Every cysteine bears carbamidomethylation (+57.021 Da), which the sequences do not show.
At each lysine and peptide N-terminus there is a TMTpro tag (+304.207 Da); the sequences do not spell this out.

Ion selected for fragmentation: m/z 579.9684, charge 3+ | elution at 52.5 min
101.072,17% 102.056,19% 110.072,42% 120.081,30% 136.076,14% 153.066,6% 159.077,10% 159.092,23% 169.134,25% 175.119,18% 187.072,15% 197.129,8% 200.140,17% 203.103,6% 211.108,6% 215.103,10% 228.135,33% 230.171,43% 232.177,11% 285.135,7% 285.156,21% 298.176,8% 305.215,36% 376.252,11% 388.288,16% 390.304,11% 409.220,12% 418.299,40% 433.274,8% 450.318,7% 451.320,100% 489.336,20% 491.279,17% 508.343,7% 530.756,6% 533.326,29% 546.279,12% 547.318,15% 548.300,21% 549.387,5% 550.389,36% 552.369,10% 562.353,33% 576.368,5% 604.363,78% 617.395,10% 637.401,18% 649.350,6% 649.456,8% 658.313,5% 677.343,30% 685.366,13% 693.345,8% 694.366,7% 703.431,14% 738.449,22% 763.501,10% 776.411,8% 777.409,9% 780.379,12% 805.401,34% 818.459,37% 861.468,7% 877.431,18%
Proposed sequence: LAQEDPSFHFSR
Reliability: 0.99
Elemental formula: C72[13C]7H117N19[15N]2O23
Precursor mass error: +1.6 ppm
Backbone bonds with an ion: 9 of 11
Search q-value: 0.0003
Measured neutral mass: 1736.883 Da
Order not shown by the fragments: E4-D5, F10-S11
Fragment matches:
175.119  y1
409.220  y3
546.279  y4
693.345  y5
780.379  y6
877.431  y7
418.299  b1
489.336  b2
617.395  b3
861.468  b5
390.304  a1
101.072  Q immonium
102.056  E immonium
110.072  H immonium
120.081  F immonium
305.215  whole tag

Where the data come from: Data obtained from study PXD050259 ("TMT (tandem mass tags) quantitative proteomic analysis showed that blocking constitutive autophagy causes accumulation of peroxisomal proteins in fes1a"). The sample was prepared from Arabidopsis thaliana. The sample: material: seedlings; medium: MS solid medium. Protease: trypsin. Instrument and fragmentation method: Q Exactive HF, HCD.